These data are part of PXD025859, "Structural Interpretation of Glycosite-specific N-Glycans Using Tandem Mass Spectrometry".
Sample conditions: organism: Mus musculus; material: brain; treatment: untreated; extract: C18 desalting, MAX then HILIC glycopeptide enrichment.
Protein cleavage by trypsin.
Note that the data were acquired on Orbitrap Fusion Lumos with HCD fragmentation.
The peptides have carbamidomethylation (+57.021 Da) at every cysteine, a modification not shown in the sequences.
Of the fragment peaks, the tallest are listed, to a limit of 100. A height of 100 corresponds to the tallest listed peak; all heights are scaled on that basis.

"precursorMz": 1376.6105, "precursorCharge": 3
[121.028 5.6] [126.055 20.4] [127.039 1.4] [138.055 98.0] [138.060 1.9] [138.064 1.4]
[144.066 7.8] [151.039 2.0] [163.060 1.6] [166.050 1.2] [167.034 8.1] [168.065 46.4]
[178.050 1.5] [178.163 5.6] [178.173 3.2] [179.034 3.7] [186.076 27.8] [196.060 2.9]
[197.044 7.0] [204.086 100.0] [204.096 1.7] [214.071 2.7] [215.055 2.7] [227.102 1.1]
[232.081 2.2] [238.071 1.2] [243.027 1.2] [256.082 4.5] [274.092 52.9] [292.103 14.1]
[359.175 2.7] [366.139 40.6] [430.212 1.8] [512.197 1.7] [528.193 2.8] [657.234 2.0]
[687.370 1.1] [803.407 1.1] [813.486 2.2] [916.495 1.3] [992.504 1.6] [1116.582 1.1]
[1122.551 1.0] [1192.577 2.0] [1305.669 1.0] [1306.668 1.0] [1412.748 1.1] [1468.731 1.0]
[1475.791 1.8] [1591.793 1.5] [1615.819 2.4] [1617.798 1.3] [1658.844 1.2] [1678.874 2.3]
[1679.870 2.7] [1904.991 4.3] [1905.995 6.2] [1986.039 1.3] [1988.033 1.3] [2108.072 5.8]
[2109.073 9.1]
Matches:
  LMNAPLYLAEWQNITK, glycosylated (about 2223 Da of glycan, composition uncertain) [90%]
Peak identities: HexNAc fragment oxonium = 138.055 | HexNAc fragment oxonium = 144.066 | HexNAc-2H2O oxonium = 168.065 | HexNAc-H2O oxonium = 186.076 | HexNAc oxonium = 204.086 | b3 = 359.175 | HexHexNAc oxonium = 366.139 | b4 = 430.212 | HexHexNAcFuc oxonium = 512.197 | Hex2HexNAc oxonium = 528.193 | internal PLYLAE = 687.370 | b7 = 803.407 | b8 = 916.495 | b10 = 1116.582 | y12 = 1475.791 | Y0 = 1904.991 | Y0 iso1 = 1905.995 | Y1 = 2108.072 | Y1 iso1 = 2109.073